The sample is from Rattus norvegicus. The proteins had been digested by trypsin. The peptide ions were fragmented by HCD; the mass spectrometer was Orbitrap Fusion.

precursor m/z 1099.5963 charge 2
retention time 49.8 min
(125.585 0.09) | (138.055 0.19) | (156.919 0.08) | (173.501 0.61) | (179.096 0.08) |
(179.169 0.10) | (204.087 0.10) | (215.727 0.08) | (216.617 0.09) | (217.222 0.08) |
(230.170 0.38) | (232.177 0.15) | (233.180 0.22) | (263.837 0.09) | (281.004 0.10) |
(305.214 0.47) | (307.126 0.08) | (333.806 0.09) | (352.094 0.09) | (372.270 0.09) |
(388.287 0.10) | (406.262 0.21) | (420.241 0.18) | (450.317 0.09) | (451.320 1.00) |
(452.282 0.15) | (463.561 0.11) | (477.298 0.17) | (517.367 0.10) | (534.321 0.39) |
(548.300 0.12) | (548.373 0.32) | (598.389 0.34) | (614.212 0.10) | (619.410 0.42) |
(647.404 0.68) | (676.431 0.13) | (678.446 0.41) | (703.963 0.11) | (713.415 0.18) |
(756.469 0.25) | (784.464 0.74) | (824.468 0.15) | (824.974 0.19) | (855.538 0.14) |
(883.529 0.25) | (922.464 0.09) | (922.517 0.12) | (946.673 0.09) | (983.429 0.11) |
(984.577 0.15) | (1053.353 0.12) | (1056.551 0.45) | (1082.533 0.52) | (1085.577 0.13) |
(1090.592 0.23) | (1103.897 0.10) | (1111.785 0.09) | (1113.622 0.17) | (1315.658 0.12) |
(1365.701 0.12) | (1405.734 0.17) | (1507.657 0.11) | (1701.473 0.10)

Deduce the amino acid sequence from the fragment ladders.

The neutral mass is 2197.178 Da for the 2+ precursor at m/z 1099.5963.

y series | from C-terminus | start H2O + H+ (19.018):
y1 451.320: +432.302 = K(+304.21)
y3 678.446: +227.126 = a gap that could be A + R, or L/I + N, or Q + V
y5 922.517: +244.071 = a gap that could be D + E, or M(+15.99) + P
y6 1085.577: +163.060 = Y
y8 1315.658: +230.081 = a gap that could be E + T
Delta (MH+ - last y): 882.53 = an unresolved gap

b ladder, read from the N-terminal end, beginning with a proton (1.007):
b1 406.262: +405.255 = T with the terminal +304.21
b2 477.298: +71.036 = A
b3 534.321: +57.023 = G
b4 647.404: +113.083 = L/I
b5 784.464: +137.060 = H
b6 883.529: +99.065 = V
b7 984.577: +101.048 = T
b8 1113.622: +129.045 = E
b10 1405.734: +292.112 = a gap that could be E + Y

From b 1405.734, y 922.517 and the neutral mass: 129.06 = E
From b 1405.734, y 678.446 and the neutral mass: 115.01 = D

These singly charged ions give only part of the sequence: (+304.21)-TAGLHVTEYED[gap 227.126]K(+304.21). Mass does not tell L from I, so L stands for either.

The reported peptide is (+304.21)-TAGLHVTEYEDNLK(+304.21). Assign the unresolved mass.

NL accounts for the 227.126 gap (calc. 227.127).
Whole peptide: calculated 2197.188 Da, measured 2197.178.

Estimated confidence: secure, 99%
Fragment assignments:
mz,ion
451.320,y_1
678.446,y_3
922.517,y_5
1085.577,y_6
1315.658,y_8
406.262,b_1
477.298,b_2
534.321,b_3
647.404,b_4
784.464,b_5
883.529,b_6
984.577,b_7
1113.622,b_8
1405.734,b_10
619.410,a_4
756.469,a_5
855.538,a_6
1090.592,parent-H2O 2+
305.214,tag ion